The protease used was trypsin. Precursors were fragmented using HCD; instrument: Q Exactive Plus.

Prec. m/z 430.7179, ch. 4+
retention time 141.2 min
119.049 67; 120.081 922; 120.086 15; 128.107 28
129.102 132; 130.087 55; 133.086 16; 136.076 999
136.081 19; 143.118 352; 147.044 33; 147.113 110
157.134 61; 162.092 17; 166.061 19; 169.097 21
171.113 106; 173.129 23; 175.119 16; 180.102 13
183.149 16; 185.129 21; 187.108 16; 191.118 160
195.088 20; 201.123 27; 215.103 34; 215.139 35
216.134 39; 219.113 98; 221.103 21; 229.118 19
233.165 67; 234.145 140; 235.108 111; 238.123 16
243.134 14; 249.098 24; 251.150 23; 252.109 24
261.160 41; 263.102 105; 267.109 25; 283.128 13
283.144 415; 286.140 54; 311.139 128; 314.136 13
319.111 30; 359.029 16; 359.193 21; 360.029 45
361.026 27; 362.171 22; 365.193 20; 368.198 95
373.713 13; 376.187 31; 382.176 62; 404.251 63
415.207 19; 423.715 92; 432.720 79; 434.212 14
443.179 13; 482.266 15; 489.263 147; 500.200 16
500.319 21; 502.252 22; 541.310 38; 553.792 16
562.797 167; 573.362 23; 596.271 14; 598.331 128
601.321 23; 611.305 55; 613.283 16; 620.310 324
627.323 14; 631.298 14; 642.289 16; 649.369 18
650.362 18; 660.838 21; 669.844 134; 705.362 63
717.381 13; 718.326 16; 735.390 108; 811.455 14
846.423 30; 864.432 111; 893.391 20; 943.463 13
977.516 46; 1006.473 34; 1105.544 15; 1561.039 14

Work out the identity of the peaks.
* 147.113 = y1
* 234.145 = y2
* 404.251 = y4
* 541.310 = y5
* 598.331 = y6
* 735.390 = y7
* 368.198 = y7^2+
* 864.432 = y8
* 432.720 = y8^2+
* 977.516 = y9
* 489.263 = y9^2+
* 562.797 = y10^2+
* 620.310 = y11^2+
* 669.844 = y12^2+
* 705.362 = y13^2+
* 311.139 = b2
* 382.176 = b3
* 596.271 = b5
* 129.102 = y1-H2O
* 130.087 = y1-NH3
* 216.134 = y2-H2O
* 717.381 = y7-H2O
* 359.193 = y7-H2O^2+
* 846.423 = y8-H2O
* 423.715 = y8-H2O^2+
* 553.792 = y10-H2O^2+
* 611.305 = y11-H2O^2+
* 660.838 = y12-H2O^2+
* 283.144 = a2
* 143.118 = internal AV-CO
* 171.113 = internal AV
* 173.129 = internal LS-CO
* 187.108 = internal VD-CO
* 191.118 = internal FA-CO
* 195.088 = internal HG
* 201.123 = internal LS
* 215.103 = internal VD
* 215.139 = internal IE-CO
* 219.113 = internal FA
* 233.165 = internal FI-CO
* 235.108 = internal DF-CO
* 243.134 = internal IE
* 249.098 = internal EH-H2O
* 252.109 = internal GHG
* 261.160 = internal FI
* 263.102 = internal DF
* 267.109 = internal EH
* 286.140 = internal AVD
* 362.171 = internal VDF
* 365.193 = internal GHGL
* 376.187 = internal DFI
* 120.081 = Imm-F
* 136.076 = Imm-Y

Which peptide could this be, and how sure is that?
YFAVDFIEHGHGLSK
Assignment confidence: 99%
Other contenders: none found

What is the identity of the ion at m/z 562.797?
The peak at m/z 562.797 comes from y10^2+, that is, the last 10 residues (FIEHGHGLSK), charge 2+.